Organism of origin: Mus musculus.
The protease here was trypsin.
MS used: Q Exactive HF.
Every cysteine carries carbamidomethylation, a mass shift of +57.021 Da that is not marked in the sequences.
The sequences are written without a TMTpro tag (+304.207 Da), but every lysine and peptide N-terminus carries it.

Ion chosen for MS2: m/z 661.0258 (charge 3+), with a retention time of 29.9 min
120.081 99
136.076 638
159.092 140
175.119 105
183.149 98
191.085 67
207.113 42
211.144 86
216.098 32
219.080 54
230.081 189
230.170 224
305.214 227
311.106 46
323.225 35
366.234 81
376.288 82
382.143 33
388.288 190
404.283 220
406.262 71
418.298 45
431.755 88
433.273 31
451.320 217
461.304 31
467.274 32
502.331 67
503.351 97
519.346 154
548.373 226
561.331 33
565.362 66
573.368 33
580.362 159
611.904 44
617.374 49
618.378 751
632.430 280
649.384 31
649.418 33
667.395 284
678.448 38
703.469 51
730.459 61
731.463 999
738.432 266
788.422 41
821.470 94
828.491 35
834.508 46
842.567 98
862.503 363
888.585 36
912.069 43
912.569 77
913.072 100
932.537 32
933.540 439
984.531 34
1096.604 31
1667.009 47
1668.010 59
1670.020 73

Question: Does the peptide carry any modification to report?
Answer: Yes (oxidation on M8).

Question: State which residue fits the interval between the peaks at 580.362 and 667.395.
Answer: Taking the difference yields 87.033, in agreement with serine (S), residue mass 87.032.

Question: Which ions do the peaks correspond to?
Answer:
  580.362 y2
  667.395 y3
  738.432 y4
  404.283 b1
  503.351 b2
  618.378 b3
  731.463 b4
  862.503 b5
  933.540 b6
  1096.604 b7
  649.384 y3-H2O
  821.470 y5-CH4SO
  984.531 y6-CH4SO
  376.288 a1
  703.469 a4
  834.508 a5
  191.085 internal M(+15.99)A-CO
  219.080 internal M(+15.99)A
  311.106 internal YM(+15.99)
  382.143 internal AYM(+15.99)
  136.076 imm(Y)
  305.214 intact tag

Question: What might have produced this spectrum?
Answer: VVDLMAYM(+15.99)ASKE [very high]

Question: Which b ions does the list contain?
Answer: b1, b2, b3, b4, b5, b6 and b7.